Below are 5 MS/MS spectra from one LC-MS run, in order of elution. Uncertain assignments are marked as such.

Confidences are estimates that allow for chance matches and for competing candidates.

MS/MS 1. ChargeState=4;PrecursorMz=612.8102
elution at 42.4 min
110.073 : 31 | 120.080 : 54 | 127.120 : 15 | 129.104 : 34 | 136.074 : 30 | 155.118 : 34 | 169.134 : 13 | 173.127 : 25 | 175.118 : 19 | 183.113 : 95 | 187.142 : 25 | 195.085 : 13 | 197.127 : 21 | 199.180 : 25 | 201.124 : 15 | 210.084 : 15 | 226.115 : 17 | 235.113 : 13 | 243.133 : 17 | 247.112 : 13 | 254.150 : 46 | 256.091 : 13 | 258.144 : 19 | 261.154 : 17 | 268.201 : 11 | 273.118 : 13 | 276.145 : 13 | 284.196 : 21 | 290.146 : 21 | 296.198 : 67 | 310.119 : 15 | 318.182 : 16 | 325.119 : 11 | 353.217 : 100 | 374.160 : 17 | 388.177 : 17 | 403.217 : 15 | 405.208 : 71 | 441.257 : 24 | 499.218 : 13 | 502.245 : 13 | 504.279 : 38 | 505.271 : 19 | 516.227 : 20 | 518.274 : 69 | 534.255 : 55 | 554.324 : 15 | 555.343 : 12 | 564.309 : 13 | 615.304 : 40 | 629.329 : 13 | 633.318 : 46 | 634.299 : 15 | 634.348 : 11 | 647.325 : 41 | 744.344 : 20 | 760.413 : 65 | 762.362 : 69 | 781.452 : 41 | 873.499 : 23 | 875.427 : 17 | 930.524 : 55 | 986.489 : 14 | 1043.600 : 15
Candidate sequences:
#1 RVFDKYMTISGFQIEETIDR | 90%
Precursor mass error: -1.6 ppm; Source protein: Annexin (ANXA5, G1TED6); Order not shown by the fragments: R1-D4, K5-I14, T17-I18
Peak identities:
110.073 : 31 = unassigned | 120.080 : 54 = b2-NH3 2+ | 127.120 : 15 = unassigned | 129.104 : 34 = unassigned | 136.074 : 30 = imm(Y) | 155.118 : 34 = unassigned | 169.134 : 13 = unassigned | 173.127 : 25 = unassigned | 175.118 : 19 = y1 | 183.113 : 95 = unassigned | 187.142 : 25 = unassigned | 195.085 : 13 = unassigned | 197.127 : 21 = unassigned | 199.180 : 25 = unassigned | 201.124 : 15 = unassigned | 210.084 : 15 = unassigned | 226.115 : 17 = unassigned | 235.113 : 13 = unassigned | 243.133 : 17 = unassigned | 247.112 : 13 = unassigned | 254.150 : 46 = unassigned | 256.091 : 13 = unassigned | 258.144 : 19 = int. ISG | 261.154 : 17 = unassigned | 268.201 : 11 = unassigned | 273.118 : 13 = y2-NH3 | 276.145 : 13 = unassigned | 284.196 : 21 = unassigned | 290.146 : 21 = y2 | 296.198 : 67 = unassigned | 310.119 : 15 = unassigned | 318.182 : 16 = unassigned | 325.119 : 11 = unassigned | 353.217 : 100 = unassigned | 374.160 : 17 = unassigned | 388.177 : 17 = unassigned | 403.217 : 15 = unassigned | 405.208 : 71 = unassigned | 441.257 : 24 = unassigned | 499.218 : 13 = unassigned | 502.245 : 13 = unassigned | 504.279 : 38 = y4 | 505.271 : 19 = unassigned | 516.227 : 20 = unassigned | 518.274 : 69 = b4 | 534.255 : 55 = unassigned | 554.324 : 15 = unassigned | 555.343 : 12 = unassigned | 564.309 : 13 = unassigned | 615.304 : 40 = y5-H2O | 629.329 : 13 = b5-NH3 | 633.318 : 46 = y5 | 634.299 : 15 = unassigned | 634.348 : 11 = unassigned | 647.325 : 41 = unassigned | 744.344 : 20 = y6-H2O | 760.413 : 65 = unassigned | 762.362 : 69 = y6 | 781.452 : 41 = unassigned | 873.499 : 23 = unassigned | 875.427 : 17 = unassigned | 930.524 : 55 = unassigned | 986.489 : 14 = y8-NH3 | 1043.600 : 15 = unassigned

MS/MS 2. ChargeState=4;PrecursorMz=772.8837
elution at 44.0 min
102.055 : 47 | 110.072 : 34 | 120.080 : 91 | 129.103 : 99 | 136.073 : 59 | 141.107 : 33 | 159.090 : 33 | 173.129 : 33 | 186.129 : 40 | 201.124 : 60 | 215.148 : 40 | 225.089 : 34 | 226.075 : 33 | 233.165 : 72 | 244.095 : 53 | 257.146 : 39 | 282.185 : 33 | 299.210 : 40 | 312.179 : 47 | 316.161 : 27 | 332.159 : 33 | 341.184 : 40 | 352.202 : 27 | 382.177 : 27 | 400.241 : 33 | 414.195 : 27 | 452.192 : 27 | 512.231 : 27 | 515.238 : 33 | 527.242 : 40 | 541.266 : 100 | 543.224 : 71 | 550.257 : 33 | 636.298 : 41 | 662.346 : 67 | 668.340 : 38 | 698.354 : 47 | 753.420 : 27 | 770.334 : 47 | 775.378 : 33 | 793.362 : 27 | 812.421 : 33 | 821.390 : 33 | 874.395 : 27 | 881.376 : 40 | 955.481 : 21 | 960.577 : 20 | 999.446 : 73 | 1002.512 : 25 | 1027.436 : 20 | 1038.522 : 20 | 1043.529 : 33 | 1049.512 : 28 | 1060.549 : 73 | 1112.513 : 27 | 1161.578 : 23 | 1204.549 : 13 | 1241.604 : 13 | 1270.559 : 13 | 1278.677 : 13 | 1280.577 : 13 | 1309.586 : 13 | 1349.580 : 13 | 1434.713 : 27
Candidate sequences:
#1 GKLTDFPDKGEFVVTVDQLTQNDSGSYK | 90%
Precursor mass error: +0.7 ppm; Source protein: Polymeric immunoglobulin receptor (PIGR, P01832); Order not shown by the fragments: G1-L3, T4-F6, P7-K9, G10-F12, V14-Q18, T20-Q21, N22-D23, S24-K28
Peak identities:
102.055 : 47 = imm(E) | 110.072 : 34 = unassigned | 120.080 : 91 = imm(F) | 129.103 : 99 = y1-H2O | 136.073 : 59 = imm(Y) | 141.107 : 33 = unassigned | 159.090 : 33 = unassigned | 173.129 : 33 = unassigned | 186.129 : 40 = unassigned | 201.124 : 60 = unassigned | 215.148 : 40 = unassigned | 225.089 : 34 = unassigned | 226.075 : 33 = unassigned | 233.165 : 72 = unassigned | 244.095 : 53 = unassigned | 257.146 : 39 = unassigned | 282.185 : 33 = b3-NH3 | 299.210 : 40 = b3 | 312.179 : 47 = unassigned | 316.161 : 27 = unassigned | 332.159 : 33 = unassigned | 341.184 : 40 = int. PDK | 352.202 : 27 = unassigned | 382.177 : 27 = unassigned | 400.241 : 33 = unassigned | 414.195 : 27 = unassigned | 452.192 : 27 = unassigned | 512.231 : 27 = unassigned | 515.238 : 33 = unassigned | 527.242 : 40 = unassigned | 541.266 : 100 = y5 | 543.224 : 71 = unassigned | 550.257 : 33 = unassigned | 636.298 : 41 = unassigned | 662.346 : 67 = b6 | 668.340 : 38 = b12 2+ | 698.354 : 47 = unassigned | 753.420 : 27 = unassigned | 770.334 : 47 = y7 | 775.378 : 33 = unassigned | 793.362 : 27 = unassigned | 812.421 : 33 = unassigned | 821.390 : 33 = unassigned | 874.395 : 27 = unassigned | 881.376 : 40 = y8-NH3 | 955.481 : 21 = unassigned | 960.577 : 20 = unassigned | 999.446 : 73 = y9 | 1002.512 : 25 = b9 | 1027.436 : 20 = unassigned | 1038.522 : 20 = unassigned | 1043.529 : 33 = unassigned | 1049.512 : 28 = unassigned | 1060.549 : 73 = unassigned | 1112.513 : 27 = y10 | 1161.578 : 23 = unassigned | 1204.549 : 13 = unassigned | 1241.604 : 13 = unassigned | 1270.559 : 13 = unassigned | 1278.677 : 13 = unassigned | 1280.577 : 13 = unassigned | 1309.586 : 13 = unassigned | 1349.580 : 13 = unassigned | 1434.713 : 27 = b13

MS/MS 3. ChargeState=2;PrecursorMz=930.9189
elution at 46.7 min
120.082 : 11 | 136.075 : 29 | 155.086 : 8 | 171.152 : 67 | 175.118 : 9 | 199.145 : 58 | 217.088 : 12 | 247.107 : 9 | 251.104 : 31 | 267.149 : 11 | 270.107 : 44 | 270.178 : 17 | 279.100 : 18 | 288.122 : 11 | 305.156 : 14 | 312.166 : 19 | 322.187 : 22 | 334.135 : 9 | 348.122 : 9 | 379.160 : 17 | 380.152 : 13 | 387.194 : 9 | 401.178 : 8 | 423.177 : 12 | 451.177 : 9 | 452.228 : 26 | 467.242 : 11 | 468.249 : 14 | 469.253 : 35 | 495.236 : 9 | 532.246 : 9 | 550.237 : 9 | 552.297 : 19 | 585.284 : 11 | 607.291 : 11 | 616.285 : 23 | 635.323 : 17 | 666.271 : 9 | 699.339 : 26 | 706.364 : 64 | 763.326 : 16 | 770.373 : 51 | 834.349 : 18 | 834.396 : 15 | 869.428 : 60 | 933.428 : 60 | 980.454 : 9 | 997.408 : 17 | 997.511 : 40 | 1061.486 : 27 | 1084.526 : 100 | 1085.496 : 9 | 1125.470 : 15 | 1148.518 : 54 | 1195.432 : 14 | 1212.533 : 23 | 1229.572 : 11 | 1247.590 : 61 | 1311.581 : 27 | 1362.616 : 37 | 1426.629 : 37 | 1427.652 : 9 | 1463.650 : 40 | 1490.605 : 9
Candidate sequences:
#1 VVATDYSQYAM(ox)M(ox)FFR | 99%
Precursor mass error: +0.5 ppm; Source protein: Lipocalin 2 (LCN2, G1TRW8); Order not shown by the fragments: D5-Y6
Peak identities:
120.082 : 11 = imm(F) | 136.075 : 29 = imm(Y) | 155.086 : 8 = unassigned | 171.152 : 67 = a2 | 175.118 : 9 = y1 | 199.145 : 58 = b2 | 217.088 : 12 = unassigned | 247.107 : 9 = unassigned | 251.104 : 31 = unassigned | 267.149 : 11 = unassigned | 270.107 : 44 = unassigned | 270.178 : 17 = b3 | 279.100 : 18 = unassigned | 288.122 : 11 = unassigned | 305.156 : 14 = y2-NH3 | 312.166 : 19 = unassigned | 322.187 : 22 = y2 | 334.135 : 9 = unassigned | 348.122 : 9 = unassigned | 379.160 : 17 = int. YSQ | 380.152 : 13 = unassigned | 387.194 : 9 = unassigned | 401.178 : 8 = unassigned | 423.177 : 12 = unassigned | 451.177 : 9 = int. ATDY | 452.228 : 26 = y3-NH3 | 467.242 : 11 = unassigned | 468.249 : 14 = b5-H2O | 469.253 : 35 = y3 | 495.236 : 9 = unassigned | 532.246 : 9 = unassigned | 550.237 : 9 = unassigned | 552.297 : 19 = unassigned | 585.284 : 11 = unassigned | 607.291 : 11 = unassigned | 616.285 : 23 = y4 | 635.323 : 17 = unassigned | 666.271 : 9 = unassigned | 699.339 : 26 = unassigned | 706.364 : 64 = unassigned | 763.326 : 16 = y5 | 770.373 : 51 = unassigned | 834.349 : 18 = y6 | 834.396 : 15 = unassigned | 869.428 : 60 = unassigned | 933.428 : 60 = y7-CH4SO | 980.454 : 9 = unassigned | 997.408 : 17 = y7 | 997.511 : 40 = unassigned | 1061.486 : 27 = y8-CH4SO | 1084.526 : 100 = unassigned | 1085.496 : 9 = unassigned | 1125.470 : 15 = y8 | 1148.518 : 54 = y9-CH4SO | 1195.432 : 14 = unassigned | 1212.533 : 23 = y9 | 1229.572 : 11 = unassigned | 1247.590 : 61 = unassigned | 1311.581 : 27 = y10-CH4SO | 1362.616 : 37 = unassigned | 1426.629 : 37 = unassigned | 1427.652 : 9 = unassigned | 1463.650 : 40 = unassigned | 1490.605 : 9 = y11

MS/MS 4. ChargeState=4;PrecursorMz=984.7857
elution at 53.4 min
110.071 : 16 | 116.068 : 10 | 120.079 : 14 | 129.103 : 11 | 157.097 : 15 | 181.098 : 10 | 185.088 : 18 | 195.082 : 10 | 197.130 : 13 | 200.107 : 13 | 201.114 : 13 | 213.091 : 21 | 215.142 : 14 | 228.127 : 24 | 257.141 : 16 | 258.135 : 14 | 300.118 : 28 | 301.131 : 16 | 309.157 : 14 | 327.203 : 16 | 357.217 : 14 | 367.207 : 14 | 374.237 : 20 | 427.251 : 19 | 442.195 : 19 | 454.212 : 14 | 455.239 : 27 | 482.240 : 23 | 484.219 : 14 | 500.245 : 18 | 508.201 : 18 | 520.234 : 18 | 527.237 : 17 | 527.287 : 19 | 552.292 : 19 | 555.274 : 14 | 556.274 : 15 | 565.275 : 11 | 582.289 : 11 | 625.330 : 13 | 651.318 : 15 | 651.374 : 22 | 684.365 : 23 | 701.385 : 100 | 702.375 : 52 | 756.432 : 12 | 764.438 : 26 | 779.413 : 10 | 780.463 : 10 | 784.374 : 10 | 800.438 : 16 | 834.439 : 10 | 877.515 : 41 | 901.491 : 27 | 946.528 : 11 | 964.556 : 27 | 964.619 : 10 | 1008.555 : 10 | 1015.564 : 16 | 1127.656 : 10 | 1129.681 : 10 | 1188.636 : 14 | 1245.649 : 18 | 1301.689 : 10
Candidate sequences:
#1 GIFHPVIISPDSIEELNVVSHTHSGLTLGAGLSLAQVK | 60%
#2 none of these | 40%
Peak identities:
110.071 : 16 = imm(H) | 116.068 : 10 = unassigned | 120.079 : 14 = imm(F) | 129.103 : 11 = y1-H2O | 157.097 : 15 = unassigned | 181.098 : 10 = unassigned | 185.088 : 18 = unassigned | 195.082 : 10 = unassigned | 197.130 : 13 = unassigned | 200.107 : 13 = unassigned | 201.114 : 13 = unassigned | 213.091 : 21 = unassigned | 215.142 : 14 = unassigned | 228.127 : 24 = b4 2+ | 257.141 : 16 = unassigned | 258.135 : 14 = unassigned | 300.118 : 28 = int. SPD | 301.131 : 16 = unassigned | 309.157 : 14 = unassigned | 327.203 : 16 = int. LNV | 357.217 : 14 = y3-NH3 | 367.207 : 14 = unassigned | 374.237 : 20 = y3 | 427.251 : 19 = unassigned | 442.195 : 19 = unassigned | 454.212 : 14 = unassigned | 455.239 : 27 = b4 | 482.240 : 23 = unassigned | 484.219 : 14 = unassigned | 500.245 : 18 = unassigned | 508.201 : 18 = unassigned | 520.234 : 18 = unassigned | 527.237 : 17 = unassigned | 527.287 : 19 = unassigned | 552.292 : 19 = b5 | 555.274 : 14 = unassigned | 556.274 : 15 = unassigned | 565.275 : 11 = unassigned | 582.289 : 11 = unassigned | 625.330 : 13 = unassigned | 651.318 : 15 = unassigned | 651.374 : 22 = b6 | 684.365 : 23 = unassigned | 701.385 : 100 = unassigned | 702.375 : 52 = unassigned | 756.432 : 12 = unassigned | 764.438 : 26 = b7 | 779.413 : 10 = unassigned | 780.463 : 10 = unassigned | 784.374 : 10 = unassigned | 800.438 : 16 = unassigned | 834.439 : 10 = unassigned | 877.515 : 41 = b8 | 901.491 : 27 = unassigned | 946.528 : 11 = unassigned | 964.556 : 27 = b9 | 964.619 : 10 = unassigned | 1008.555 : 10 = unassigned | 1015.564 : 16 = unassigned | 1127.656 : 10 = unassigned | 1129.681 : 10 = unassigned | 1188.636 : 14 = unassigned | 1245.649 : 18 = b12-H2O | 1301.689 : 10 = unassigned

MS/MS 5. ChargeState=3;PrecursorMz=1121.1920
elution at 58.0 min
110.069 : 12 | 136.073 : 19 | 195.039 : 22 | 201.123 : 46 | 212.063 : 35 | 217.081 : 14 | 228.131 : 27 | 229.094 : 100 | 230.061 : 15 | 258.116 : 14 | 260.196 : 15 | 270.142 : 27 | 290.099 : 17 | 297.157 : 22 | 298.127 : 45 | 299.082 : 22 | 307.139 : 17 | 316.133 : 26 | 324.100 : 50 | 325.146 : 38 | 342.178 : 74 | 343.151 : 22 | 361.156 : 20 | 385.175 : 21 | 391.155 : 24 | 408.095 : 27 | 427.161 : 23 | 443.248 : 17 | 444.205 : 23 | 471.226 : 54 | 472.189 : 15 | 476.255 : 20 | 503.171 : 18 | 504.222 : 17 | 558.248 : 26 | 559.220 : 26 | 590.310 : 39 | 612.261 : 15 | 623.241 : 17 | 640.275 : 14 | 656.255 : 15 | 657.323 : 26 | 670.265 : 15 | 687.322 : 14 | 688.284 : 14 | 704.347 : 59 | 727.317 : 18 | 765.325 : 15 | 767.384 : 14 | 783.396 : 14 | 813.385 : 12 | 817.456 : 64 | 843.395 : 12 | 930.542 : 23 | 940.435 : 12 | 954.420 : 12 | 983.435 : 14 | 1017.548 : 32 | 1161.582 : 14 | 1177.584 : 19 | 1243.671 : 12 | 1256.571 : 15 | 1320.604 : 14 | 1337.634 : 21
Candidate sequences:
#1 NNLEWSSTDLLSSDLSVYC(cam)C(cam)SLLNNTDLK | 90%
Precursor mass error: +1.5 ppm; Order not shown by the fragments: W5-Y18, N25-D27, L28-K29
Peak identities:
110.069 : 12 = unassigned | 136.073 : 19 = imm(Y) | 195.039 : 22 = unassigned | 201.123 : 46 = int. LS | 212.063 : 35 = b2-NH3 | 217.081 : 14 = int. TD | 228.131 : 27 = unassigned | 229.094 : 100 = b2 | 230.061 : 15 = unassigned | 258.116 : 14 = unassigned | 260.196 : 15 = y2 | 270.142 : 27 = unassigned | 290.099 : 17 = int. SSD | 297.157 : 22 = unassigned | 298.127 : 45 = unassigned | 299.082 : 22 = unassigned | 307.139 : 17 = unassigned | 316.133 : 26 = unassigned | 324.100 : 50 = int. YC(cam) | 325.146 : 38 = b3-NH3 | 342.178 : 74 = b3 | 343.151 : 22 = unassigned | 361.156 : 20 = int. C(cam)SL | 385.175 : 21 = unassigned | 391.155 : 24 = unassigned | 408.095 : 27 = unassigned | 427.161 : 23 = unassigned | 443.248 : 17 = int. TDLL | 444.205 : 23 = unassigned | 471.226 : 54 = b4 | 472.189 : 15 = unassigned | 476.255 : 20 = unassigned | 503.171 : 18 = unassigned | 504.222 : 17 = unassigned | 558.248 : 26 = unassigned | 559.220 : 26 = unassigned | 590.310 : 39 = y5 | 612.261 : 15 = unassigned | 623.241 : 17 = unassigned | 640.275 : 14 = b5-NH3 | 656.255 : 15 = unassigned | 657.323 : 26 = unassigned | 670.265 : 15 = unassigned | 687.322 : 14 = y6-NH3 | 688.284 : 14 = unassigned | 704.347 : 59 = y6 | 727.317 : 18 = b6-NH3 | 765.325 : 15 = unassigned | 767.384 : 14 = unassigned | 783.396 : 14 = unassigned | 813.385 : 12 = unassigned | 817.456 : 64 = y7 | 843.395 : 12 = unassigned | 930.542 : 23 = y8 | 940.435 : 12 = unassigned | 954.420 : 12 = unassigned | 983.435 : 14 = unassigned | 1017.548 : 32 = y9 | 1161.582 : 14 = unassigned | 1177.584 : 19 = y10 | 1243.671 : 12 = unassigned | 1256.571 : 15 = b11-NH3 | 1320.604 : 14 = y11-NH3 | 1337.634 : 21 = y11

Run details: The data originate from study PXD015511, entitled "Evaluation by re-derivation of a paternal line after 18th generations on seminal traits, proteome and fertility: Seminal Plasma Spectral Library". The origin of the sample is Oryctolagus cuniculus. Digestion enzyme: trypsin. Acquisition was done on TripleTOF 5600.